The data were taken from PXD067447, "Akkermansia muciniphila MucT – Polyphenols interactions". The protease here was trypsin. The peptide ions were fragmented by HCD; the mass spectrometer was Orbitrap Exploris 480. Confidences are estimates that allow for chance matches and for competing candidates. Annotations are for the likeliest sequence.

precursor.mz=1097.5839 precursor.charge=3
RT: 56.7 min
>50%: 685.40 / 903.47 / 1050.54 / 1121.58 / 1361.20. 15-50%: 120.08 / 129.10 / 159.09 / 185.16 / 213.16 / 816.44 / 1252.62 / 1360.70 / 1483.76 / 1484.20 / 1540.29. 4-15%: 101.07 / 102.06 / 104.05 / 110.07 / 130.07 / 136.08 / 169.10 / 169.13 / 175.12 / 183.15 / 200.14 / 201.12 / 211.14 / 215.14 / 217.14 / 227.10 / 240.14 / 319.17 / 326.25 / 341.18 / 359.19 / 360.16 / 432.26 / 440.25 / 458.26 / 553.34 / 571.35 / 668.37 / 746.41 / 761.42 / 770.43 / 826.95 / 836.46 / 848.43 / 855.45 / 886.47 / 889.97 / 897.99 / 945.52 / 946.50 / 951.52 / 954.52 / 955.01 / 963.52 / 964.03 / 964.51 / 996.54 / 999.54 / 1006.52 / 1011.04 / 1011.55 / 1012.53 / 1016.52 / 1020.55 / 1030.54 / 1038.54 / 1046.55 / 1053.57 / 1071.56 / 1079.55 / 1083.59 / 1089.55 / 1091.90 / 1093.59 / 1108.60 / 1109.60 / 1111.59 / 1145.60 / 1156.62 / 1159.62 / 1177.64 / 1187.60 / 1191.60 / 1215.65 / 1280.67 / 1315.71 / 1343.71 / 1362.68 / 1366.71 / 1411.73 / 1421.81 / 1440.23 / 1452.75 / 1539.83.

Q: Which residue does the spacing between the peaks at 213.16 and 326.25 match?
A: The gap is 113.09, which matches leucine or isoleucine (L/I), residue mass 113.08.

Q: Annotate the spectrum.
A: y1 175.12; y3 319.17; y4 432.26; y7 685.40; y8 816.44; y9 903.47; y10 1050.54; y11 1121.58; y12 1252.62; y14 1452.75; y24++ 1360.70; b2 213.16; b3 326.25; b6 571.35; b17++ 963.52; y7-NH3 668.37; b6-H2O 553.34; b17-H2O++ 954.52; b17-NH3++ 955.01; b18-NH3++ 1011.55; a2 185.16; prec-NH3+++ 1091.90; internal PI-CO 183.15; internal LS 201.12; internal PI 211.14; internal LDM 360.16; immonium E 102.06; immonium M 104.05; immonium F 120.08; immonium W 159.09; b17++ isotope 964.03

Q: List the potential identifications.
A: LVLSGTPIENRLLDMWSLMAFSMPGVLGSR
Probability: 0.90